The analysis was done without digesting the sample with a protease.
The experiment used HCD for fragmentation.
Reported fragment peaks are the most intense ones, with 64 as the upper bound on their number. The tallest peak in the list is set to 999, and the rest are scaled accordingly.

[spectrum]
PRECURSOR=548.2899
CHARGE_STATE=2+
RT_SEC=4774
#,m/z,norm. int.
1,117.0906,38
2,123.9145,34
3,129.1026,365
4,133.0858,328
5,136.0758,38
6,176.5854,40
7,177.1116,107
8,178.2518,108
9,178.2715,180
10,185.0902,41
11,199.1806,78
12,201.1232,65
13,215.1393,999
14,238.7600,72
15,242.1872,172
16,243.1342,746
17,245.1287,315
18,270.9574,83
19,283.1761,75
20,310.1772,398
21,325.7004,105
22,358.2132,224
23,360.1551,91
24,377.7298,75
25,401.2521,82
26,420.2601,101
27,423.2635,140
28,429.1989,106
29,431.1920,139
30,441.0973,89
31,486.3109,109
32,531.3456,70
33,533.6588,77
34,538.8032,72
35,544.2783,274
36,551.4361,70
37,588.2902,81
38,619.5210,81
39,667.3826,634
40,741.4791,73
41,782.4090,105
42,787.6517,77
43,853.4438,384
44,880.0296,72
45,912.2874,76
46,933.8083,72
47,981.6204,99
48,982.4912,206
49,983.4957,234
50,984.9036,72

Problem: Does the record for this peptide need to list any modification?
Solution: The answer is no.

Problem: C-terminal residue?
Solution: Y, tyrosine.

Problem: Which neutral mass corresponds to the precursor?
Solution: M = (m/z − 1.00728) × 2 = 1094.565 Da.

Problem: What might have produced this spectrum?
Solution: LEADPFLKY (confidence 99%)

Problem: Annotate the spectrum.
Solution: 136.08 (Imm-Y); 215.14 (a2); 242.19 (int(LK)); 243.13 (b2); 245.13 (int(PF)); 310.18 (y2); 358.21 (int(PFL)); 360.16 (int(DPF)); 423.26 (y3); 429.20 (b4); 431.19 (int(ADPF)); 486.31 (int(PFLK)); 667.38 (y5); 782.41 (y6); 853.44 (y7); 982.49 (y8); 983.50 (y8 isotope)